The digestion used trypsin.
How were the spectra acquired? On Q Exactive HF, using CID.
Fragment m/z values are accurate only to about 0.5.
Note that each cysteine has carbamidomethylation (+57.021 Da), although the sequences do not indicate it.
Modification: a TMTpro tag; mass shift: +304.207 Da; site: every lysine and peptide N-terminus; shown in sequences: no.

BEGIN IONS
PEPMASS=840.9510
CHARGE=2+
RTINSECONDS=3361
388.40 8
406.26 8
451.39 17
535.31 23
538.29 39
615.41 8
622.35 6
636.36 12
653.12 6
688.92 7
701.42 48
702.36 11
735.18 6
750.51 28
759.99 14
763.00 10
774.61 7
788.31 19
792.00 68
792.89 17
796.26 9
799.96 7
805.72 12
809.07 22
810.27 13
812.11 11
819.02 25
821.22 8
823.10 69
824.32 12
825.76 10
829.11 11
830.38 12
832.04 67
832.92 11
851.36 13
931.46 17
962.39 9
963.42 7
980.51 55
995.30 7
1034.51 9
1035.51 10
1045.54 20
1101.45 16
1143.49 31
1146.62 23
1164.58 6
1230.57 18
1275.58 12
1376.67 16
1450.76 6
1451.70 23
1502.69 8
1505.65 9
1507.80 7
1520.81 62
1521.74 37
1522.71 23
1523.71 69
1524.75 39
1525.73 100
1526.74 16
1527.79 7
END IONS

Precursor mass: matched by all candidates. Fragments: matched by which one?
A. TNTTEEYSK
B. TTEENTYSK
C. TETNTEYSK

The answer is C.

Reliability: almost certain
Ion assignments: 406.26 is b1; 451.39 is y1; 535.31 is b2; 538.29 is y2; 636.36 is b3; 701.42 is y3; 702.36 is y3 isotope; 750.51 is b4; 830.38 is y4; 832.04 is p-H2O++; 851.36 is b5; 931.46 is y5; 962.39 is b6-H2O; 980.51 is b6; 1045.54 is y6; 1143.49 is b7; 1146.62 is y7; 1230.57 is b8; 1275.58 is y8